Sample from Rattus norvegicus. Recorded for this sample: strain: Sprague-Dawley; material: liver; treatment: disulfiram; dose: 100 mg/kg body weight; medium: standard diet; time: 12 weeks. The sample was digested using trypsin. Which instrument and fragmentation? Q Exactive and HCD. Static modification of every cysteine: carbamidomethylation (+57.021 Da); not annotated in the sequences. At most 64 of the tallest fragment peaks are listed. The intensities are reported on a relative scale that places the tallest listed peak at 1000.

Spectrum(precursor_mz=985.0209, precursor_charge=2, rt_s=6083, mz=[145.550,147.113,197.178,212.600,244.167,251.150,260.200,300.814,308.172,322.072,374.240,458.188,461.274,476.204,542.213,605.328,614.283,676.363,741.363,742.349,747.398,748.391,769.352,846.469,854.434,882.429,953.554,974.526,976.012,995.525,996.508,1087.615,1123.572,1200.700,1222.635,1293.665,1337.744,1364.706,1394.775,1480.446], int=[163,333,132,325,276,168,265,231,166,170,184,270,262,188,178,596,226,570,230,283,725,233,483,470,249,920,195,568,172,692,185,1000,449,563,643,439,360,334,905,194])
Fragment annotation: 1087.615 y11+; 882.429 b9+; 1394.775 y14+; 747.398 y8+; 995.525 b10+; 1222.635 b12+; 605.328 y6+; 676.363 y7+; 974.526 y10+; 1200.700 y12+; 769.352 b8+; 846.469 y9+; 1123.572 b11+; 1293.665 b13+; 1337.744 y13+; 1364.706 b14+; 147.113 y1+; 458.188 b5-H2O+; 260.200 y2+; 461.274 y4+; 854.434 a9+; 614.283 b7-H2O+; 476.204 b5+; 374.240 y3+; 976.012 precursor-H2O++; 251.150 internal HL; 308.172 internal GHL
Rank 1: TGSTEVGHLIQVAAGSSNLK
Conf.: very strong, 99%
Elemental formula: C83H141N25O30
Calculated monoisotopic mass: 1968.0276 Da
Bond coverage: 14 of 19
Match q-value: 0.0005
Protein match: Aldehyde dehydrogenase, mitochondrial (Aldh2, P11884)
Taxon: Rattus norvegicus
Observed mass: 1968.027 Da